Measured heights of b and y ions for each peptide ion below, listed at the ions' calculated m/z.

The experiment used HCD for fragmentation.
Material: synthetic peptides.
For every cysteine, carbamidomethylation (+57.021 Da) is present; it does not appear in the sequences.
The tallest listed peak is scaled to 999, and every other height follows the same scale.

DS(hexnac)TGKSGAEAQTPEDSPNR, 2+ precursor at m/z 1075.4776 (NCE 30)
386.215 270 y3
473.247 999 y4
793.874 110 y15²⁺
814.369 869 y7
822.385 160 y16²⁺
872.908 290 y17²⁺
915.417 519 y8
1043.475 140 y9
1114.512 370 y10
1243.555 130 y11
1314.592 130 y12
1371.614 410 y13
1458.646 559 y14

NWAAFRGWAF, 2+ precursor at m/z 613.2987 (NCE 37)
166.086 270 y1
237.123 60 y2
301.130 220 b2
372.167 110 b3
636.325 60 y5
783.394 160 y6
854.431 490 y7
925.468 999 y8
989.474 30 b8
1060.511 20 b9

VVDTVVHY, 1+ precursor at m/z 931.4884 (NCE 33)
199.144 110 b2
314.171 110 b3
319.140 999 y2
415.219 460 b4
418.208 280 y3
514.287 350 b5
517.277 50 y4
613.356 90 b6
618.325 70 y5
733.352 40 y6
750.414 140 b7

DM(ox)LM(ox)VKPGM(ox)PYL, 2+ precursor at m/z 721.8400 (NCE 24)
263.070 519 b2
295.165 60 y2
376.154 260 b3
392.218 999 y3
523.189 420 b4
526.235 110 b9²⁺
539.253 20 y4
574.761 100 b10²⁺
590.809 130 y10²⁺
622.258 390 b5
656.293 210 b11²⁺
664.327 30 y11²⁺
693.328 370 y6
750.352 60 b6
821.423 320 y7
904.427 20 b8
920.491 200 y8
1051.462 420 b9
1067.526 180 y9
1180.610 150 y10

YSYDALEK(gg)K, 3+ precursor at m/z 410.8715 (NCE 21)
147.113 70 y1
195.129 20 y2²⁺
251.103 519 b2
259.650 50 y3²⁺
316.192 130 y4²⁺
351.711 50 y5²⁺
389.251 340 y2
409.224 60 y6²⁺
414.166 10 b3
490.756 460 y7²⁺
518.293 999 y3
529.193 280 b4
534.272 450 y8²⁺
600.230 490 b5
631.377 290 y4
702.414 310 y5
713.314 50 b6
817.441 450 y6

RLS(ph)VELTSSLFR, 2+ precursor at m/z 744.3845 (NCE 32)
175.119 919 y1
270.192 559 b2
322.187 190 y2
437.191 170 b3
609.336 310 y5
665.302 210 b5
710.383 410 y6
778.386 180 b6
823.467 669 y7
952.510 659 y8
1051.578 999 y9
1218.577 220 y10

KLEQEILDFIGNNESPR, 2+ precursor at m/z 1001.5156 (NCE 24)
773.354 999 y7
969.525 999 b8
1033.506 999 y9
1148.533 500 y10

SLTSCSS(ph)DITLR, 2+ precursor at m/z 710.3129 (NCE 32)
175.119 659 y1
201.123 999 b2
288.203 280 y2
302.171 220 b3
389.251 709 y3
502.335 519 y4
516.215 270 y8²⁺
610.255 170 y10²⁺
617.362 390 y5
871.392 430 y7
1118.455 280 y9
1219.502 190 y10

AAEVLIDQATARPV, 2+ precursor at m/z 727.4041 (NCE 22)
143.081 60 b2
215.139 999 y2
272.124 230 b3
371.193 330 b4
371.240 230 y3
442.277 170 y4
484.277 440 b5
542.311 20 y10²⁺
543.325 210 y5
591.846 40 y11²⁺
597.361 240 b6
614.362 140 y6
620.338 430 b12²⁺
656.367 30 y12²⁺
668.865 10 b13²⁺
712.388 50 b7
742.421 100 y7
840.446 60 b8
857.448 380 y8
911.483 80 b9
970.532 320 y9
1012.531 50 b10
1083.616 220 y10
1182.684 40 y11
1239.669 440 b12